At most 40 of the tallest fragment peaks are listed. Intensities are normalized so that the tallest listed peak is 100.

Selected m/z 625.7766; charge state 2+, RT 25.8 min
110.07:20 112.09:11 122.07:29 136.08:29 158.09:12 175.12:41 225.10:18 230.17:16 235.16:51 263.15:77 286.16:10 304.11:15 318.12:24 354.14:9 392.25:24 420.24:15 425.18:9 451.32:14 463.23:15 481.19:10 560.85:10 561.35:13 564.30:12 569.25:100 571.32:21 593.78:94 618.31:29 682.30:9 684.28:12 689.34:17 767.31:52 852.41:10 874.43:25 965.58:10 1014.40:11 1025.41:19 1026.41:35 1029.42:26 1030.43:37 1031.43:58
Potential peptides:
1. [+304.2071]-DM[+15.9949]DAYC[+57.0215]R (confidence 98%)
Calculated mass: 1249.5392 Da | Matched intensity: 47% | Backbone bonds with an ion: 4 of 6 | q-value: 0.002 | Protein: Integrin beta-1 (ITGB1, P05556) | Residues: 511-517 | Observed mass: 1249.539 Da
Peak annotations: 112.09 imm. R-NH3, 136.08 imm. Y, 158.09 y1-NH3, 175.12 y1, 318.12 y2-NH3, 392.25 a1, 420.24 b1, 481.19 y3-NH3, 569.25 y4, 593.78 precursor-CH4SO 2+, 618.31 b3-CH4SO, 682.30 b3, 684.28 y5, 689.34 b4-CH4SO, 767.31 y6-CH4SO, 852.41 b5-CH4SO

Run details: The sample is from Homo sapiens. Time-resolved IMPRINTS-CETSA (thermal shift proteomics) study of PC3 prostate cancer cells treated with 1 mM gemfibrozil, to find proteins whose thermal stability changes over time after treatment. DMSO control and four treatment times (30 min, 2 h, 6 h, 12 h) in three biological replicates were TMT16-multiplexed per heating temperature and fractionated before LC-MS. PC3 cells treated with gemfibrozil or DMSO, heat-challenged at several temperatures, soluble proteins digested, TMT16 labelled and pooled per temperature, fractionated offline, analysed on a Q Exactive. Recorded for this sample: strain: PC3; fraction: 17. Protease: trypsin. Spectra were acquired by HCD fragmentation; the instrument was Q Exactive.